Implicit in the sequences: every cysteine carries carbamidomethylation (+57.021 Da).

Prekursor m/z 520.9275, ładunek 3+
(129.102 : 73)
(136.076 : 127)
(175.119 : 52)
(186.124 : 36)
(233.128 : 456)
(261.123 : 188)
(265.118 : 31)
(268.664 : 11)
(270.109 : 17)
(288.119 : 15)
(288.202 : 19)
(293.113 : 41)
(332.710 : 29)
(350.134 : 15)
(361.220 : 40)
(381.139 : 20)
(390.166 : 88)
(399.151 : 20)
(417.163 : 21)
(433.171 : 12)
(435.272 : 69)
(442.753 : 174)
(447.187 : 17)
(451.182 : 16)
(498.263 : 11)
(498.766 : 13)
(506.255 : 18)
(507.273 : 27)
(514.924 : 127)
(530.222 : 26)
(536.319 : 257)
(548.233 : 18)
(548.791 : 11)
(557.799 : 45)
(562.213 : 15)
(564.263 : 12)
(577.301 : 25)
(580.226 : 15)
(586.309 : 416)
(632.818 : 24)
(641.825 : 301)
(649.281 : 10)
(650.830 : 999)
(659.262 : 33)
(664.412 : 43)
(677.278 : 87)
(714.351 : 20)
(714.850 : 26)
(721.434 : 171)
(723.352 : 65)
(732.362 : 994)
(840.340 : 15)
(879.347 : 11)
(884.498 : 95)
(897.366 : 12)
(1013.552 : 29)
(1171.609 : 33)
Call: PYEGTEYGKTFIR
Posterior probability: 99%
Modifications: none; Chemical formula: C72H105N17O22; Error: -0.9 ppm; Explained intensity: 95%; Neutral mass: 1559.761 Da
Annotation: 650.830 -> y11²⁺, 732.362 -> y12²⁺, 233.128 -> a2, 586.309 -> y10²⁺, 641.825 -> y11-H2O²⁺, 536.319 -> y4, 261.123 -> b2, 442.753 -> y7²⁺, 721.434 -> y6, 514.924 -> prec-H2O³⁺, 136.076 -> Y immonium, 884.498 -> y7, 390.166 -> b3, 677.278 -> b6, 435.272 -> y3, 723.352 -> y12-H2O²⁺, 175.119 -> y1, 557.799 -> y9²⁺, 664.412 -> y5, 293.113 -> YE internal, 361.220 -> y6²⁺, 186.124 -> GK internal, 1171.609 -> y10, 659.262 -> b6-H2O, 265.118 -> YE-CO internal, 332.710 -> y5²⁺, 507.273 -> y8²⁺, 530.222 -> b5-H2O, 577.301 -> y10-H2O²⁺, 417.163 -> EGTE internal, 288.202 -> y2, 548.233 -> b5, 270.109 -> EGT-H2O internal, 447.187 -> b4, 451.182 -> YEGT internal, 350.134 -> YEG internal, 288.119 -> EGT internal, 840.340 -> b7, 498.766 -> y8-NH3²⁺, 897.366 -> b8, 548.791 -> y9-H2O²⁺, 268.664 -> y4²⁺, 879.347 -> b8-H2O, 649.281 -> a6

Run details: Experimental condition: run type: standard. How were the ions fragmented? By HCD. Sample: chemically synthesised peptides.